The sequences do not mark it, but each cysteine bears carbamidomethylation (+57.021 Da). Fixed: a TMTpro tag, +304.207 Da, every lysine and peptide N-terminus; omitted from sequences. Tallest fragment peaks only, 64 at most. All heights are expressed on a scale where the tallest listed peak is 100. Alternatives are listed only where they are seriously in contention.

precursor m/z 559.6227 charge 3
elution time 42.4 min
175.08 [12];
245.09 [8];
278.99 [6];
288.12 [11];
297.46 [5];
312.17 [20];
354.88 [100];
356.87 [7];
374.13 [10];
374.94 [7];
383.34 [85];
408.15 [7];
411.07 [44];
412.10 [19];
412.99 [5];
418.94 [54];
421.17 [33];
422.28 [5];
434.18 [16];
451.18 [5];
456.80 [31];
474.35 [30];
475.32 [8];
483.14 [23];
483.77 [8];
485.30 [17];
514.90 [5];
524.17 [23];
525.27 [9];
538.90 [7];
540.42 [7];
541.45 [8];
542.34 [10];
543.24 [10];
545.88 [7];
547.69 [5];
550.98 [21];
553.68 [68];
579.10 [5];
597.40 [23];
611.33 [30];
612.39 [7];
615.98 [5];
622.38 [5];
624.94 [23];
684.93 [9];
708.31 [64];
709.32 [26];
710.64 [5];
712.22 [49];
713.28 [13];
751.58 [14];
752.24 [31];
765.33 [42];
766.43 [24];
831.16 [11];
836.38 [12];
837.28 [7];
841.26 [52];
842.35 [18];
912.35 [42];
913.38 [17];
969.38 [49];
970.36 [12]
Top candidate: EYDEAGPSIVHR
Chance of being right: 0.99
Intensity explained: 79%; Termini: one end was not made by the enzyme; Stretches of unproven order: Y2-D3
Peak assignments:
175.08 [12] y1+;
245.09 [8] none;
278.99 [6] none;
288.12 [11] none;
297.46 [5] none;
312.17 [20] y2+;
354.88 [100] y6++;
356.87 [7] none;
374.13 [10] y7-H2O++;
374.94 [7] none;
383.34 [85] y7++;
408.15 [7] none;
411.07 [44] y3+;
412.10 [19] none;
412.99 [5] none;
418.94 [54] y8++;
421.17 [33] none;
422.28 [5] none;
434.18 [16] b1+;
451.18 [5] none;
456.80 [31] b5++;
474.35 [30] y9-H2O++;
475.32 [8] none;
483.14 [23] y9++;
483.77 [8] none;
485.30 [17] b6++;
514.90 [5] none;
524.17 [23] y4+;
525.27 [9] y4+ M+1;
538.90 [7] none;
540.42 [7] none;
541.45 [8] none;
542.34 [10] none;
543.24 [10] none;
545.88 [7] none;
547.69 [5] none;
550.98 [21] none;
553.68 [68] parent-H2O+++;
579.10 [5] none;
597.40 [23] none;
611.33 [30] y5+;
612.39 [7] y5+ M+1;
615.98 [5] none;
622.38 [5] y11++;
624.94 [23] b9-H2O++;
684.93 [9] none;
708.31 [64] y6+;
709.32 [26] y6+ M+1;
710.64 [5] none;
712.22 [49] b3+;
713.28 [13] b3+ M+1;
751.58 [14] none;
752.24 [31] b11++;
765.33 [42] y7+;
766.43 [24] y7+ M+1;
831.16 [11] none;
836.38 [12] y8+;
837.28 [7] y8+ M+1;
841.26 [52] b4+;
842.35 [18] b4+ M+1;
912.35 [42] b5+;
913.38 [17] b5+ M+1;
969.38 [49] b6+;
970.36 [12] b6+ M+1

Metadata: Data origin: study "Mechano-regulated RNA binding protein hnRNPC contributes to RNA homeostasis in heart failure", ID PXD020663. Biological source: Homo sapiens. The study asks how extracellular matrix remodelling in heart failure changes the RNA-binding protein hnRNPC, its localisation to the sarcomeric Z-disk, and alternative splicing. The proteomics part uses hnRNPC immunoprecipitation and TMT-labelled quantitative proteomics. The proteins underwent trypsin digestion. MS instrument: Orbitrap Fusion Lumos | fragmentation: CID. Fragment tolerance: 0.5 m/z.